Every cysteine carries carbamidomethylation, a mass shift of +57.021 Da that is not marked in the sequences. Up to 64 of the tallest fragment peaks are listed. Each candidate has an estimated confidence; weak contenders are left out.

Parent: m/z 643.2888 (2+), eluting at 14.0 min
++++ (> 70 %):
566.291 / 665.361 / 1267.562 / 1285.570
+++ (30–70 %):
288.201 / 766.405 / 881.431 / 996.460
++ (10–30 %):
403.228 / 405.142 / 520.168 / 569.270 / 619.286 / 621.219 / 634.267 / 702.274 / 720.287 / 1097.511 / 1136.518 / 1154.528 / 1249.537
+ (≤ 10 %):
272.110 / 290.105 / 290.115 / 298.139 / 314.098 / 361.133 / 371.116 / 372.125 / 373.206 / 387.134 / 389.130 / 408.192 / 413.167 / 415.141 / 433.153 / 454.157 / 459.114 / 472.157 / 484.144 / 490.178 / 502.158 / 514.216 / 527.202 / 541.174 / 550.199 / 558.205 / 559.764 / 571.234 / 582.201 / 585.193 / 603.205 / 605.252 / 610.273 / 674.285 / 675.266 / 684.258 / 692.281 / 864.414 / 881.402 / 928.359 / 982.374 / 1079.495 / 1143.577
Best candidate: MGTDDTVYDIR
Conf.: confident, 99%
Not ruled out: none in contention
Modified residues: none
Chemical formula: C53H84N14O21S
Calculated monoisotopic mass: 1284.5656 Da
Error: -2.0 ppm
Intensity explained: 69%
Backbone bonds with an ion: 9 of 10
Protein: Outer membrane autotransporter barrel domain protein (Amuc_0687, B2UPY9)
Position in protein: 537-547
Species: Akkermansia muciniphila
Neutral mass: 1284.563 Da
Cleavage: one end was not made by the enzyme
Residues whose order the peaks leave open: I10-R11
Ions assigned:
* 566.291 = y4
* 1285.570 = p
* 665.361 = y5
* 766.405 = y6
* 881.431 = y7
* 288.201 = y2
* 996.460 = y8
* 1154.528 = y10
* 1097.511 = y9
* 520.168 = b5
* 1136.518 = y10-H2O
* 621.219 = b6
* 403.228 = y3
* 702.274 = b7-H2O
* 405.142 = b4
* 720.287 = b7
* 389.130 = internal GTDD
* 1079.495 = y9-H2O
* 603.205 = b6-H2O
* 290.115 = b3
* 502.158 = b5-H2O
* 433.153 = internal TDDT
* 864.414 = y7-NH3
* 387.134 = b4-H2O

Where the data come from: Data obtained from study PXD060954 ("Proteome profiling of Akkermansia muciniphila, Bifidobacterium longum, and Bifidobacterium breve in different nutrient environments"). The sample was sourced from Akkermansia muciniphila ATCC BAA-835. Recorded for this sample: strain: ATCC BAA-835; treatment: monoculture; medium: BHI base medium; material: cell pellet; time: 24 h. Digest: trypsin. Spectrometer: timsTOF Pro.